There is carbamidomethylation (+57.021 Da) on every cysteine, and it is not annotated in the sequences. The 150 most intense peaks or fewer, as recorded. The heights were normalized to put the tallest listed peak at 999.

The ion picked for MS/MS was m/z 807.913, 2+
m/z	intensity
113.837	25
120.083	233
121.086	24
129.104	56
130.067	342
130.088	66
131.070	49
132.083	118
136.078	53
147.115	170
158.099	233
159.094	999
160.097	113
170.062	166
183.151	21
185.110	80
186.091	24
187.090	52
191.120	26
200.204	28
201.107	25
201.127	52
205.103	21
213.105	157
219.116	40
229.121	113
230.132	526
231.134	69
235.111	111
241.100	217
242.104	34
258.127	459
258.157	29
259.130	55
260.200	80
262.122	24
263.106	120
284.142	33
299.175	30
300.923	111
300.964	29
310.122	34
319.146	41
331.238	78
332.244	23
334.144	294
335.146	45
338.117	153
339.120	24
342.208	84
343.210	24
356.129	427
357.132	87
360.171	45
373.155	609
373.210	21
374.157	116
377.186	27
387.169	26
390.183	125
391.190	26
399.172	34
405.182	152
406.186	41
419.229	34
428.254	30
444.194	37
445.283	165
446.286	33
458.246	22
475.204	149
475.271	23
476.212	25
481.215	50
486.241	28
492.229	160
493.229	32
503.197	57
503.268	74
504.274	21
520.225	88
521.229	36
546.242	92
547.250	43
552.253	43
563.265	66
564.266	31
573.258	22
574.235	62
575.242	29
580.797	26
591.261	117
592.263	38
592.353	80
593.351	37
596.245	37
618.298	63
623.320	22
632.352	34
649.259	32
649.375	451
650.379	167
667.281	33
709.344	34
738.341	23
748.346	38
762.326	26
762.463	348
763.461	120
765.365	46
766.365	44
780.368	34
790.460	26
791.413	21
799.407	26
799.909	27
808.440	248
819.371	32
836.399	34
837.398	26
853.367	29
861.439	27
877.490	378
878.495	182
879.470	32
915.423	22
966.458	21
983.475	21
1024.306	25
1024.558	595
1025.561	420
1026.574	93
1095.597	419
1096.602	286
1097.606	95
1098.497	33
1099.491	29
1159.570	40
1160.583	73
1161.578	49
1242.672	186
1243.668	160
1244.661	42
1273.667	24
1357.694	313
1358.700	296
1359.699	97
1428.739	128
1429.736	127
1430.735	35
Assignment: WADFAFEVGFNAIK - 99%
PTMs: none
Formula: C79H107N17O20
Calculated mass: 1613.7878 Da
Bonds covered: 12 of 13
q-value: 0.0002
Observed mass: 1613.811 Da
Matched peaks: immonium F = 120.08 | immonium F iso1 = 121.09 | y1-H2O = 129.10 | y1-NH3 = 130.09 | y1 = 147.12 | immonium W = 159.09 | immonium W iso1 = 160.10 | internal-NA = 186.09 | internal-FA-CO = 191.12 | internal-EV-CO = 201.13 | internal-FA = 219.12 | internal-EV = 229.12 | a2 = 230.13 | a2 iso1 = 231.13 | internal-DF-CO = 235.11 | b2 = 258.13 | b2 iso1 = 259.13 | y2 = 260.20 | internal-FN = 262.12 | internal-DF = 263.11 | internal-NAI = 299.18 | internal-GFN = 319.15 | y3 = 331.24 | y3 iso1 = 332.24 | internal-ADF = 334.14 | internal-ADF iso1 = 335.15 | b3 = 373.16 | b3 iso1 = 374.16 | internal-GFNA = 390.18 | internal-GFNA iso1 = 391.19 | internal-ADFA = 405.18 | internal-ADFA iso1 = 406.19 | y4-NH3 = 428.25 | y4 = 445.28 | y4 iso1 = 446.29 | internal-DFAF = 481.22 | a4 = 492.23 | a4 iso1 = 493.23 | b4 = 520.23 | b4 iso1 = 521.23 | a5 = 563.27 | a5 iso1 = 564.27 | b5-H2O = 573.26 | b5 = 591.26 | b5 iso1 = 592.26 | y5 = 592.35 | y6-NH3 = 632.35 | y6 = 649.38 | y6 iso1 = 650.38 | b6 = 738.34 | y8 = 877.49 | y8 iso1 = 878.50 | y9 = 1024.56 | y9 iso1 = 1025.56 | y9 iso2 = 1026.57 | y10 = 1095.60 | y10 iso1 = 1096.60 | y10 iso2 = 1097.61 | y11 = 1242.67 | y11 iso1 = 1243.67 | y11 iso2 = 1244.66 | y12 = 1357.69 | y12 iso1 = 1358.70 | y12 iso2 = 1359.70 | y13 = 1428.74 | y13 iso1 = 1429.74 | y13 iso2 = 1430.74

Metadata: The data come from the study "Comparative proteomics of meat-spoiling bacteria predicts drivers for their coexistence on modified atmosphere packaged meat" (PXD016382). Conditions of this sample: material: bacterial cells; medium: meat simulation medium; time: exponential growth phase. Digestion: trypsin. Instrument: Q Exactive HF-X; fragmentation: HCD.